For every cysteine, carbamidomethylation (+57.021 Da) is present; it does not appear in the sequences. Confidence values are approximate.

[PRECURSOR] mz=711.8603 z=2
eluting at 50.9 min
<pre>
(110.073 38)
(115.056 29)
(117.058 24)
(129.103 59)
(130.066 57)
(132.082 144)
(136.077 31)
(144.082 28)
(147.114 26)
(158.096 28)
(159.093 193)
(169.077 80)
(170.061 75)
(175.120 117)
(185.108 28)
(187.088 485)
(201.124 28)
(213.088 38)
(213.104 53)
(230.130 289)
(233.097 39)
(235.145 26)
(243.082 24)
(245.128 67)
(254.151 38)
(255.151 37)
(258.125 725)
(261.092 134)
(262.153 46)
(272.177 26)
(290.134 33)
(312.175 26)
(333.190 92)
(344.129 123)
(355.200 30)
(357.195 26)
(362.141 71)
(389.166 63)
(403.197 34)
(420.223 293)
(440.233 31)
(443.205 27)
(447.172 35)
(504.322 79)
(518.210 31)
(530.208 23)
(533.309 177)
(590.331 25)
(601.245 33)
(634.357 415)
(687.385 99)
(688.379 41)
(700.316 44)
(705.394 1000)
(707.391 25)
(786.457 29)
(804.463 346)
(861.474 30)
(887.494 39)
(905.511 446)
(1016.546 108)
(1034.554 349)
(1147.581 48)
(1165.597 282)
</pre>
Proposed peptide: AWMETVATISASR
P(correct): 99%
Modified residues: none; Formula: C61H99N17O20S; Calculated monoisotopic mass: 1421.6973 Da; Explained intensity: 77%; Backbone bonds with an ion: 11 of 12; Taxon: Homo sapiens; Precursor neutral mass: 1421.706 Da; Residues the ladder does not order: A1-W2
Interpreted peaks: 175.120 (y1), 262.153 (y2), 333.190 (y3), 420.223 (y4), 533.309 (y5), 634.357 (y6), 705.394 (y7), 804.463 (y8), 905.511 (y9), 1034.554 (y10), 1165.597 (y11), 258.125 (b2), 389.166 (b3), 518.210 (b4), 158.096 (y1-NH3), 245.128 (y2-NH3), 403.197 (y4-NH3), 687.385 (y7-H2O), 786.457 (y8-H2O), 887.494 (y9-H2O), 1016.546 (y10-H2O), 1147.581 (y11-H2O), 601.245 (b5-H2O), 700.316 (b6-H2O), 230.130 (a2), 201.124 (internal TV), 233.097 (internal ME-CO), 243.082 (internal ME-H2O), 261.092 (internal ME), 344.129 (internal MET-H2O), 362.141 (internal MET), 447.172 (internal WME), 159.093 (imm(W))

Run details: The sample analysed here came from Homo sapiens. The fragmentation method was HCD.